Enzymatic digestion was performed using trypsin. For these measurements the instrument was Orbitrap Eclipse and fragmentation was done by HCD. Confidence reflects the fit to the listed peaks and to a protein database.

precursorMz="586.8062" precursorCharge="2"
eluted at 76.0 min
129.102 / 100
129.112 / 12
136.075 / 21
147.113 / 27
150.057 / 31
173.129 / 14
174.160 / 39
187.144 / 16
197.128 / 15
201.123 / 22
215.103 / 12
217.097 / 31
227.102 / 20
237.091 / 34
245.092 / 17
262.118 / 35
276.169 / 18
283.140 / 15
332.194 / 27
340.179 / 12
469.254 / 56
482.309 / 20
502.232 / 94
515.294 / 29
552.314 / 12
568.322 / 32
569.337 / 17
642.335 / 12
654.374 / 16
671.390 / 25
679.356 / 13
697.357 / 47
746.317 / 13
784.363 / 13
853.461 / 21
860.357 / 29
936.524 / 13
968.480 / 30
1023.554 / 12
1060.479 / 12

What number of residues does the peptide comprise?
11 residues in total.

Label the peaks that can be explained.
y1 150.06 | y2 237.09 | y5 502.23 | y8 784.36 | b2 276.17 | b6 671.39 | b9 936.52 | b10 1023.55 | internal PGQ 283.14

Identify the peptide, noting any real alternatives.
FKLPGQPPASM [very high, 99%]

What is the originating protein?
Rab GDP dissociation inhibitor (Gdi2, G3GR73), residues 56 to 66; it is shared, with other genes numbering 1.

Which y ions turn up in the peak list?
y1, y2, y5 and y8.

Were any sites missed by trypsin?
1, C-terminal to K2.

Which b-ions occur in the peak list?
b2, b6, b9 and b10.